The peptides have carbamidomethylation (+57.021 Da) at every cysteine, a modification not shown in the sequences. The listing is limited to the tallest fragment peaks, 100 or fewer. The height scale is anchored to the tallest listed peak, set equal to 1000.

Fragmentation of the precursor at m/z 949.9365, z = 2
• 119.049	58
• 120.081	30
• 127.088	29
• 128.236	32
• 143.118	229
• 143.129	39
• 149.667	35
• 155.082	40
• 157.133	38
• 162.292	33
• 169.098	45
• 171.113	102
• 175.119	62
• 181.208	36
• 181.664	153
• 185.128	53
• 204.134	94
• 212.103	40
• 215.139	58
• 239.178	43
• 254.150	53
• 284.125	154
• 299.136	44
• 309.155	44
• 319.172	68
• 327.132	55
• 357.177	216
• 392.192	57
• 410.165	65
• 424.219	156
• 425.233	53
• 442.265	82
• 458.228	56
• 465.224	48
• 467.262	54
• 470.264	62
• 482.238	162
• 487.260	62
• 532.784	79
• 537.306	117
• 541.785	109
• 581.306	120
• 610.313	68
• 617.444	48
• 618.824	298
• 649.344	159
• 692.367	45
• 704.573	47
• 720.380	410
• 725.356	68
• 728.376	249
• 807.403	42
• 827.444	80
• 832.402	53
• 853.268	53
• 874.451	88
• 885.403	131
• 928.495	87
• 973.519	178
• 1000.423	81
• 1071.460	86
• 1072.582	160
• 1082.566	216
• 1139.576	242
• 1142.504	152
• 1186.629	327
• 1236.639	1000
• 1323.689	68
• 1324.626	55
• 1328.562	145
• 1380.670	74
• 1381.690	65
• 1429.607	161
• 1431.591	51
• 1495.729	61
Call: GIADITGEAADCGMLGYGK
How sure: 0.99
Mods: only the fixed ones | Calculated mass: 1897.8550 Da | Precursor mass error: +1.8 ppm | Share of listed intensity explained: 22% | Bond coverage: 11 of 18 | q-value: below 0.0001 | Source protein: Neutral ceramidase (Rv0669c, O06769) | Location: 7-25 | Residues the ladder does not order: G1-I2, A3-D4, G7-E8, C12-M14, G16-Y17, G18-K19
Peak labels: a2 143.12, b2 171.11, y2 204.13, b4 357.18, y4 424.22, a5 442.27, b5 470.26, y5 537.31, y8 885.40, y9 1000.42, y10 1071.46, y11 1142.50, y13 1328.56, y14 1429.61
Probably co-isolated: ALAAGQHAPGVVNPADGSPGPGTVFVYSGR, charge 3, m/z 950.48; its peaks: y1 175.12, b2 185.13, y3 319.17, y4 482.24, y5 581.31, b7 649.34, b8 720.38, y6 728.38, y7 827.44, b10 874.45, y8 928.50, b11 973.52, y10 1082.57, b13 1186.63, y12 1236.64

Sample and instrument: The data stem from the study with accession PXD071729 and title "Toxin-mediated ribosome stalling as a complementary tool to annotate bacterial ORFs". The biological material was derived from Mycobacterium tuberculosis H37Rv. Digestion of the proteins employed trypsin. For these measurements the instrument was Orbitrap Eclipse.